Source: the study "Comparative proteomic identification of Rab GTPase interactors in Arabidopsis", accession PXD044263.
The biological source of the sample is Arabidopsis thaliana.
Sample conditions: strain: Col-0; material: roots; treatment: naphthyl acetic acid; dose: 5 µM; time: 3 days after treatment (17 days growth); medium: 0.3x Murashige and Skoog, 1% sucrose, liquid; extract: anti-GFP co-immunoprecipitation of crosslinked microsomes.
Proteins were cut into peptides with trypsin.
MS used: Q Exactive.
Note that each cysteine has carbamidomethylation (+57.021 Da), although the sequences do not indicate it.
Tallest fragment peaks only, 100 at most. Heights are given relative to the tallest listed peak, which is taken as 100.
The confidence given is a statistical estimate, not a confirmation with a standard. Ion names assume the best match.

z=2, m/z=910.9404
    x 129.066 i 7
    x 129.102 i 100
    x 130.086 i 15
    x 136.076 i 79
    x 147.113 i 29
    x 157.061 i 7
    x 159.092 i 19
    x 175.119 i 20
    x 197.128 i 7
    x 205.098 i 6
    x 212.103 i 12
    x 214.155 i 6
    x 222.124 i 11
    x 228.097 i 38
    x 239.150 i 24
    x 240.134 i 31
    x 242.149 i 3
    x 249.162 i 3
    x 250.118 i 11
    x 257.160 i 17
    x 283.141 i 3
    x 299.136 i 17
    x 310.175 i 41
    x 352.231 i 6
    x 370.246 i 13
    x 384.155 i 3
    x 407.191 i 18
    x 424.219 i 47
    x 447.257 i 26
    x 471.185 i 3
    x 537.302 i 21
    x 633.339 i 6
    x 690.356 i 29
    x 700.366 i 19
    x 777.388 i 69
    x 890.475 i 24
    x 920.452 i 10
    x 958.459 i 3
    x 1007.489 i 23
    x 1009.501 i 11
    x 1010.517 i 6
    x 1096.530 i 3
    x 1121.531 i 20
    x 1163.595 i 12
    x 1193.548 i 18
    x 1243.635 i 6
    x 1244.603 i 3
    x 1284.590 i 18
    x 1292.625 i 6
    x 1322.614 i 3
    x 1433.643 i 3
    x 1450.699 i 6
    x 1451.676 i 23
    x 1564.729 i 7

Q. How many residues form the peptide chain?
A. It has 14 residues.

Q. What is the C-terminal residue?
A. K = lysine.

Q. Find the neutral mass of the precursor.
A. Mass (neutral) 1819.866 Da, computed as (m/z − 1.00728) × 2.

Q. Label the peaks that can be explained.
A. 147.113 is y(1) +K, 310.175 is y(2) +Y, 424.219 is y(3) +N, 537.302 is y(4) +I, 700.366 is y(5) +Y, 920.452 is y(7) +GY, 1007.489 is y(8) +S, 1193.548 is y(9) +W, 1322.614 is y(10) +E, 1564.729 is y(12) +IE, 257.160 is b(2) +KQ, 370.246 is b(3) +I, 958.459 is b(8), 1121.531 is b(9) +Y, 1284.590 is b(10) +Y, 129.102 is y(1)-H2O, 130.086 is y(1)-NH3, 407.191 is y(3)-NH3, 1433.643 is y(11)-H2O, 239.150 is b(2)-H2O, 240.134 is b(2)-NH3, 352.231 is b(3)-H2O, 214.155 is int(QI-CO), 242.149 is int(QI), 384.155 is int(GYY), 471.185 is int(SGYY), 136.076 is imm. Y, 159.092 is imm. W

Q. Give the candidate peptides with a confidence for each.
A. KQIEEWSGYYINYK (90%)